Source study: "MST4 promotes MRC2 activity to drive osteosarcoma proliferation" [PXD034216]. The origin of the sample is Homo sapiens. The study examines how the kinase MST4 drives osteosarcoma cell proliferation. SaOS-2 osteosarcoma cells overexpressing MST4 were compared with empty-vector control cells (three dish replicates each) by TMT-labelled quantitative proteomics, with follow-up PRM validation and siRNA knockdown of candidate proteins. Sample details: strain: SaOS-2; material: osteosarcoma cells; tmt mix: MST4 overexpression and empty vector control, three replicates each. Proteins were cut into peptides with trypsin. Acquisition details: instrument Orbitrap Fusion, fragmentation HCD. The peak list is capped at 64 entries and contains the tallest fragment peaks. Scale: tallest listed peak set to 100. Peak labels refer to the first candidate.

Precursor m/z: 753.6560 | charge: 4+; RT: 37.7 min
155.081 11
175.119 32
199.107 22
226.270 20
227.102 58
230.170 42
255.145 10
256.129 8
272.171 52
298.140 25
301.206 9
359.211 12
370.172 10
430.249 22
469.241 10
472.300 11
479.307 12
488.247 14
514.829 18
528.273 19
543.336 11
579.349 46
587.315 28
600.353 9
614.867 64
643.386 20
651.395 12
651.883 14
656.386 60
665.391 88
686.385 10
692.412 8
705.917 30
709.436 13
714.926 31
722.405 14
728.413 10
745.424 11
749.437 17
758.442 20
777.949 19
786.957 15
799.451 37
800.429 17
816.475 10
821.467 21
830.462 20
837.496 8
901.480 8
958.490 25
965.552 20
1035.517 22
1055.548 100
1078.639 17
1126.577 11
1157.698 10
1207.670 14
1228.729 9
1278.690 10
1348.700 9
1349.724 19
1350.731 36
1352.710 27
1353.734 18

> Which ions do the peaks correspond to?
175.119 [y1 +R] | 272.171 [y2 +P] | 488.247 [y4 +SE] | 587.315 [y5 +V] | 686.385 [y6 +V] | 800.429 [y7 +N] | 901.480 [y8 +T] | 958.490 [y9 +G] | 1055.548 [y10 +P] | 528.273 [y10^2] | 1126.577 [y11 +A] | 479.307 [b4^2] | 514.829 [b5^2 +A] | 1157.698 [b6 +E] | 579.349 [b6^2] | 1228.729 [b7 +A] | 614.867 [b7^2] | 665.391 [b8^2 +T] | 714.926 [b9^2 +V] | 758.442 [b10^2 +S] | 786.957 [b11^2 +G] | 830.462 [b12^2 +S] | 255.145 [y2-NH3] | 656.386 [b8-H2O^2] | 705.917 [b9-H2O^2] | 749.437 [b10-H2O^2] | 777.949 [b11-H2O^2] | 821.467 [b12-H2O^2] | 155.081 [PG internal] | 199.107 [PE-CO internal] | 227.102 [PE internal] | 256.129 [PGT internal] | 298.140 [PEA internal] | 370.172 [PGTN internal] | 469.241 [PGTNV internal] | 230.170 [intact tag]

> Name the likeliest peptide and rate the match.
[TMT6plex]-K[TMT6plex]ELQAEATVSGSPEAPGTNVVSEPR
Reliability: firm